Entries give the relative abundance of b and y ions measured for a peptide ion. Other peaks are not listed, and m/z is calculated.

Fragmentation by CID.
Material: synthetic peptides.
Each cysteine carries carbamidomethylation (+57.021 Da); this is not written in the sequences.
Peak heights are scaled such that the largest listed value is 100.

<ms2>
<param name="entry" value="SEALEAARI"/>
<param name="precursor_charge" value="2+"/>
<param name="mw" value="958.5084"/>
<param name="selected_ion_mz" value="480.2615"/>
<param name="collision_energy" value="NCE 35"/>
<mz_array>132.102 217.082 280.164 288.119 288.203 336.706 359.240 372.224 401.203 414.714 430.277 436.745 530.246 559.320 601.283 672.320 672.404 743.441 828.421 872.484</mz_array>
<intensity_array>1 34 1 52 52 1 20 5 34 100 41 1 18 71 10 37 37 55 22 1</intensity_array>
<assignment>"y1" "b2" "y5^2" "b3" "y2" "y6^2" "y3" "y7^2" "b4" "b8^2" "y4" "y8^2" "b5" "y5" "b6" "b7" "y6" "y7" "b8" "y8"</assignment>
</ms2>

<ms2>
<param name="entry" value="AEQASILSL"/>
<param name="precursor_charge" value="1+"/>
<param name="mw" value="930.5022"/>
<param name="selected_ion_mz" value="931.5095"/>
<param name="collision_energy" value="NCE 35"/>
<mz_array>329.146 332.218 400.183 445.302 487.215 532.334 600.299 603.371 713.383 731.430 800.415 860.472</mz_array>
<intensity_array>4 1 6 1 8 4 53 3 100 7 91 1</intensity_array>
<assignment>"b3" "y3" "b4" "y4" "b5" "y5" "b6" "y6" "b7" "y7" "b8" "y8"</assignment>
</ms2>

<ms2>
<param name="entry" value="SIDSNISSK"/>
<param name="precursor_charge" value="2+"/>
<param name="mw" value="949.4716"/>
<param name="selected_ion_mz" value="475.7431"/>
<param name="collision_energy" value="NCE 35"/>
<mz_array>147.113 201.123 234.145 316.150 321.177 375.685 403.182 432.227 434.261 517.225 548.304 630.309 635.336 717.341 750.363 804.373 863.447</mz_array>
<intensity_array>1 24 2 4 7 1 1 7 2 1 2 2 8 1 100 1 1</intensity_array>
<assignment>"y1" "b2" "y2" "b3" "y3" "y7^2" "b4" "y8^2" "y4" "b5" "y5" "b6" "y6" "b7" "y7" "b8" "y8"</assignment>
</ms2>

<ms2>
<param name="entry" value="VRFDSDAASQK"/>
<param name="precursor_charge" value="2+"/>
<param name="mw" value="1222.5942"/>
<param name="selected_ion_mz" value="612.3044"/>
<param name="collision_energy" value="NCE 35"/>
<mz_array>256.177 275.171 303.156 310.156 353.672 360.669 362.203 396.188 403.245 431.706 433.241 475.222 484.720 504.278 518.272 539.252 562.770 605.304 619.305 706.337 720.331 791.368 821.364 862.405 949.437 968.432 1077.496 1124.533</mz_array>
<intensity_array>4 4 1 3 1 1 16 4 1 5 5 7 1 67 41 1 2 2 2 31 100 28 4 54 27 15 36 1</intensity_array>
<assignment>"b2" "y2" "b5^2" "y6^2" "y7^2" "b6^2" "y3" "b7^2" "b3" "b8^2" "y4" "b9^2" "y9^2" "y5" "b4" "b10^2" "y10^2" "b5" "y6" "y7" "b6" "b7" "y8" "b8" "b9" "y9" "b10" "y10"</assignment>
</ms2>

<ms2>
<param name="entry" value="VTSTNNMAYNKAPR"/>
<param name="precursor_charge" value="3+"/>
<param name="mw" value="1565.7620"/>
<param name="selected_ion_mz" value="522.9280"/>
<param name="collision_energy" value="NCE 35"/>
<mz_array>172.108 175.119 201.123 236.156 272.172 288.155 293.177 343.209 374.709 389.203 410.227 471.304 475.747 503.246 532.769 585.347 589.790 612.788 617.289 640.314 648.306 683.830 696.832 734.354 748.329 748.410 819.367 819.447 950.488 982.430 1064.531 1096.473</mz_array>
<intensity_array>1 1 6 1 1 1 1 1 1 1 1 1 1 1 2 1 3 1 1 5 1 100 1 17 1 1 1 1 1 1 1 1</intensity_array>
<assignment>"y3^2" "y1" "b2" "y4^2" "y2" "b3" "y5^2" "y3" "y6^2" "b4" "y7^2" "y4" "y8^2" "b5" "y9^2" "y5" "y10^2" "b11^2" "b6" "y11^2" "b12^2" "y12^2" "b13^2" "y13^2" "b7" "y6" "b8" "y7" "y8" "b9" "y9" "b10"</assignment>
</ms2>

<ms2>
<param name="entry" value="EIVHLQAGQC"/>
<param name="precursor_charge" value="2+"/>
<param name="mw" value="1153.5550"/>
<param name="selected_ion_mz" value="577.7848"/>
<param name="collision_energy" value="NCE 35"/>
<mz_array>179.048 243.134 307.107 342.202 364.129 435.166 479.261 488.764 563.224 592.345 676.308 720.404 791.441 813.367 848.462 912.436 976.521</mz_array>
<intensity_array>43 5 13 2 65 77 17 7 19 11 3 68 69 18 21 10 100</intensity_array>
<assignment>"y1" "b2" "y2" "b3" "y3" "y4" "b4" "b9^2" "y5" "b5" "y6" "b6" "b7" "y7" "b8" "y8" "b9"</assignment>
</ms2>

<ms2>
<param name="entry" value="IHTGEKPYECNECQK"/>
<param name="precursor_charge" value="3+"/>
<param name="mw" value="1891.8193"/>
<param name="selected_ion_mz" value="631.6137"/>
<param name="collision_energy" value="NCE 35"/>
<mz_array>205.113 218.105 251.150 269.635 275.171 352.198 382.208 409.219 419.663 435.202 463.740 484.184 528.261 538.262 564.245 565.716 608.277 614.242 665.298 666.357 678.288 678.290 729.820 742.811 763.410 771.322 809.835 821.845 838.318 873.864 890.375 926.473 967.361 1055.516 1130.424 1227.477 1355.572 1458.632</mz_array>
<intensity_array>1 1 18 1 1 2 1 1 1 2 1 1 1 1 1 1 2 12 1 1 7 7 2 1 1 31 1 100 3 3 1 1 2 1 1 4 1 1</intensity_array>
<assignment>"b4^2" "y3^2" "b2" "b5^2" "y2" "b3" "b7^2" "b4" "y6^2" "y3" "b8^2" "y7^2" "b9^2" "b5" "y4" "y8^2" "b10^2" "y9^2" "b11^2" "b6" "y5" "y10^2" "b12^2" "y11^2" "b7" "y12^2" "b13^2" "y13^2" "y6" "b14^2" "y14^2" "b8" "y7" "b9" "y8" "y9" "y10" "b12"</assignment>
</ms2>